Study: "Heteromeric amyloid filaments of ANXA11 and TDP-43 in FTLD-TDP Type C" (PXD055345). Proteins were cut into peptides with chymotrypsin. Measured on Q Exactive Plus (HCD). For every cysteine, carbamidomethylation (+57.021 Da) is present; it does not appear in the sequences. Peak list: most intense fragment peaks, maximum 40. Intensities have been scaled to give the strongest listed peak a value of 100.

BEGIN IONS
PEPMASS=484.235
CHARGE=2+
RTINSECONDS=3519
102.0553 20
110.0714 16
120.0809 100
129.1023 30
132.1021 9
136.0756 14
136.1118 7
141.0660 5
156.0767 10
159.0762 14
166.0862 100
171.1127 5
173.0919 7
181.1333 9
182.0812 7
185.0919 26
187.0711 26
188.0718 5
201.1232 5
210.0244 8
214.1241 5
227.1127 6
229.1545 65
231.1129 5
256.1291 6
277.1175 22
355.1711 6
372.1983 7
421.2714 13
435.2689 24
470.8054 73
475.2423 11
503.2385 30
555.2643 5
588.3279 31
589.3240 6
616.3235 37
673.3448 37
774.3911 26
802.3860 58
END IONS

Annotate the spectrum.
y1 +F 166.0862; b3 +SRQ 372.1983; b4 +M 503.2385; b5 +I 616.3235; b6 +G 673.3448; b7 +E 802.3860; y2-H2O 277.1175; b2-NH3 227.1127; b3-NH3 355.1711; a4 475.2423; a5 588.3279; a7 774.3911; GE-CO internal 159.0762; IG internal 171.1127; GE internal 187.0711; Imm-E 102.0553; Imm-F 120.0809

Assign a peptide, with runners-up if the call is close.
#1 SRQMIGEF | 0.99

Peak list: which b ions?
b3, b4, b5, b6 and b7.